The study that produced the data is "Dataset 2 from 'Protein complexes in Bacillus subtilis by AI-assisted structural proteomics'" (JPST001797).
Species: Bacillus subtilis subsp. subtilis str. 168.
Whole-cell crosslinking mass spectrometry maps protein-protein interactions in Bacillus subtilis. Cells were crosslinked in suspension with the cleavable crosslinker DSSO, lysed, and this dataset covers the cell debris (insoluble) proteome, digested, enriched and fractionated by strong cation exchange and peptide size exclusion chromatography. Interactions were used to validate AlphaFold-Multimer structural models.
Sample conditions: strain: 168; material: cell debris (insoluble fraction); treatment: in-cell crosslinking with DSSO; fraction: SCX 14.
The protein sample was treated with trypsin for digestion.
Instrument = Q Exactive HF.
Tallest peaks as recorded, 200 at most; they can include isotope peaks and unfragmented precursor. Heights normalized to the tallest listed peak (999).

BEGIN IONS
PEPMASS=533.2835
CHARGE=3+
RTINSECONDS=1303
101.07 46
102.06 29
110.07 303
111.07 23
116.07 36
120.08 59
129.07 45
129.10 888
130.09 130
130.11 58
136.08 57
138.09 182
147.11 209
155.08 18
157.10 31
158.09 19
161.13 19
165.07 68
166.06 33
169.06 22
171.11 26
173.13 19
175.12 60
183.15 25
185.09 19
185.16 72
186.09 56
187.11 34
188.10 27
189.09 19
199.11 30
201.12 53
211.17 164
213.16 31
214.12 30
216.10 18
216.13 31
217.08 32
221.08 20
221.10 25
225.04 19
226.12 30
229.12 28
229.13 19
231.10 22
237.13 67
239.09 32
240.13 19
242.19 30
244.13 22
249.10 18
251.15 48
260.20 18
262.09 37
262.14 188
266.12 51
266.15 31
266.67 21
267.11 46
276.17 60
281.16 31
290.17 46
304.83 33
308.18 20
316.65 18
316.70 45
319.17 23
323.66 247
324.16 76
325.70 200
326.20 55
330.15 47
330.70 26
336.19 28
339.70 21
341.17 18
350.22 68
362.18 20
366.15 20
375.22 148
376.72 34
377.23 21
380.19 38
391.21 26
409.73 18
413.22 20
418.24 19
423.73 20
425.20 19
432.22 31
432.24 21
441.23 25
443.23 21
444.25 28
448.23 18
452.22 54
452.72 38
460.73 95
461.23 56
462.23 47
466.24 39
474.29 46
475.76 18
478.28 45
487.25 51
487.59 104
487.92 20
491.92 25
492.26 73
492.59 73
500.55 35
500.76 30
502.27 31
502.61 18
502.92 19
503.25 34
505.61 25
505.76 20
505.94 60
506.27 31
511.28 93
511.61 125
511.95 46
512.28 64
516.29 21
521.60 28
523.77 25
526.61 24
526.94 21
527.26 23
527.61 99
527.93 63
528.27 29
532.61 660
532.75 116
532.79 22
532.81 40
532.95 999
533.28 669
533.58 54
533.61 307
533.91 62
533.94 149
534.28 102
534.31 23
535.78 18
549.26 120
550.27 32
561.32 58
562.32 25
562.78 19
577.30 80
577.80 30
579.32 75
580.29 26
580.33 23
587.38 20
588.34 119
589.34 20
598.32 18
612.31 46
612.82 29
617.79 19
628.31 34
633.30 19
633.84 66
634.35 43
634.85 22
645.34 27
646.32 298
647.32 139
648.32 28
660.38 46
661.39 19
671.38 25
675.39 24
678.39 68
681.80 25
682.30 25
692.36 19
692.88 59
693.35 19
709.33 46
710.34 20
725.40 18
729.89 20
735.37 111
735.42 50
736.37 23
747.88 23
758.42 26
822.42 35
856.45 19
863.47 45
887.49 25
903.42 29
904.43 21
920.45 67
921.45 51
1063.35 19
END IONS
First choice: LVHQTVGQM[+15.9949]NVIDK [0.99]
Error: -0.4 ppm | Bonds covered: 12 of 13 | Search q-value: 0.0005 | Source protein: Methyl-accepting chemotaxis protein McpA (mcpA, P39214) | Protein positions: 444-457 | Protein's organism: Bacillus subtilis
Annotated peaks:
147.11	y1+
262.14	y2+
375.22	y3+
474.29	y4+
588.34	y5+
735.37	y6+
432.22	y7++
920.45	y8+
460.73	y8++
693.35	y12++
213.16	b2+
350.22	b3+
478.28	b4+
579.32	b5+
290.17	b5++
678.39	b6+
339.70	b6++
735.42	b7+
863.47	b8+
432.24	b8++
505.76	b9++
562.78	b10++
612.31	b11++
129.10	y1-H2O+
130.09	y1-NH3+
244.13	y2-H2O+
671.38	y6-CH4SO+
856.45	y8-CH4SO+
903.42	y8-NH3+
452.22	y8-NH3++
561.32	b5-H2O+
281.16	b5-H2O++
660.38	b6-H2O+
330.70	b6-H2O++
423.73	b8-NH3++
185.16	a2+
511.95	precursor-CH4SO+++
527.61	precursor-NH3+++
533.28	precursor+++
466.24	internal VHQT
101.07	immonium Q
110.07	immonium H
111.07	immonium H 13C
130.11	y1-H2O+ 13C
452.72	y8-NH3++ 13C
461.23	y8++ 13C
512.28	precursor-CH4SO+++ 13C
562.32	b5-H2O+ 13C
580.33	b5+ 13C
589.34	y5+ 13C
612.82	b11++ 13C
661.39	b6-H2O+ 13C
736.37	y6+ 13C
904.43	y8-NH3+ 13C
921.45	y8+ 13C